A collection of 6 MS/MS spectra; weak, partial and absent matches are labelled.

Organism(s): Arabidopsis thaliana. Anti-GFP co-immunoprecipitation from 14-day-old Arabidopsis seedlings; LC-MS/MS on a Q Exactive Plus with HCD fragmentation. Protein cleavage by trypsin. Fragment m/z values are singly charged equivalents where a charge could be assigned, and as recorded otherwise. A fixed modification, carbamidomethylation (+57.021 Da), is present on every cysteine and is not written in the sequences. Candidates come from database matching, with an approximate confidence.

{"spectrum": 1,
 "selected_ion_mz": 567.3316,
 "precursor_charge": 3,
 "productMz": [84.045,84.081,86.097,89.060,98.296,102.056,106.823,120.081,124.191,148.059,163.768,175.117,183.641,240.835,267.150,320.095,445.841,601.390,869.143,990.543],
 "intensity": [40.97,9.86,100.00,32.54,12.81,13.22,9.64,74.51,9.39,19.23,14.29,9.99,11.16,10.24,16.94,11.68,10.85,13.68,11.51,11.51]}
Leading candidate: unknown

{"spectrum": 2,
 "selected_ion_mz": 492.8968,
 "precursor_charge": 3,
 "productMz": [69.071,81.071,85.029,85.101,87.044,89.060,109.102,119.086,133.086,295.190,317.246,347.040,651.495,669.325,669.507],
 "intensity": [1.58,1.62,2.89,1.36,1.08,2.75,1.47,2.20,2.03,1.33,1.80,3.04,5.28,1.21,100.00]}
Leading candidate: no confident match

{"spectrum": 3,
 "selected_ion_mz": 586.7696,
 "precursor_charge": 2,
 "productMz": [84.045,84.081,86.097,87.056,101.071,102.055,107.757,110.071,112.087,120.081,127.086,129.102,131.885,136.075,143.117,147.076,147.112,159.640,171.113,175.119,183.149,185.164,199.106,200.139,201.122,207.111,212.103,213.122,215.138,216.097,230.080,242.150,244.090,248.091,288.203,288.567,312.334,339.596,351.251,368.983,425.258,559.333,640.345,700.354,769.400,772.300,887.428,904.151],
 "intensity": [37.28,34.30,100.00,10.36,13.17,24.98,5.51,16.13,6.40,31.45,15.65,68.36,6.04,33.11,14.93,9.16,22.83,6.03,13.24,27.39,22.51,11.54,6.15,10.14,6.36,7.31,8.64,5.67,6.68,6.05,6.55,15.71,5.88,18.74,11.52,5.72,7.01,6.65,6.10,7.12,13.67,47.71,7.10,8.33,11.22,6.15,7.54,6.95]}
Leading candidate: unknown

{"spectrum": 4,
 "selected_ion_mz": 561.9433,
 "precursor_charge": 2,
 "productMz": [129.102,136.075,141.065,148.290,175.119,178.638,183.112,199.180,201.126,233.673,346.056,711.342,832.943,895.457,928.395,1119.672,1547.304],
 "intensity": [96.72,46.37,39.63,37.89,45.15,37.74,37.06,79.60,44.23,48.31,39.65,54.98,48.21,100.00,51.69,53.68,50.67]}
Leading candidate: no confident match

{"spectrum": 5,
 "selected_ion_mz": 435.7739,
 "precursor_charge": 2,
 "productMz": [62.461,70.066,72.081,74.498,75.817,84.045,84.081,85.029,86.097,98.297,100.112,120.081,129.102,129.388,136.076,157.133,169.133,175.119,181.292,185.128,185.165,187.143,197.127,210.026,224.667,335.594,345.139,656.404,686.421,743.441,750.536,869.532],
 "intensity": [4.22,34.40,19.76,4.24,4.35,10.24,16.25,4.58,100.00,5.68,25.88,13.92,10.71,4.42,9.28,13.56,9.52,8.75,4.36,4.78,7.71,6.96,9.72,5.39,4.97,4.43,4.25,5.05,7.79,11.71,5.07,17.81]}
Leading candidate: unknown

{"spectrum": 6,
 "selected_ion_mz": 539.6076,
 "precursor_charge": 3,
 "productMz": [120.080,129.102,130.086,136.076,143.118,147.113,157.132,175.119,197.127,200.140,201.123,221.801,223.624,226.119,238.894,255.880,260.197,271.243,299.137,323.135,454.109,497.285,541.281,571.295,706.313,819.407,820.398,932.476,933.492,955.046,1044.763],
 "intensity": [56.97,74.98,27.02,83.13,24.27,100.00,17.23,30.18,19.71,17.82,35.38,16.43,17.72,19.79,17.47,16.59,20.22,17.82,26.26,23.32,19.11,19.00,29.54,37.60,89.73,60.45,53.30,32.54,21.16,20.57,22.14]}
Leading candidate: unknown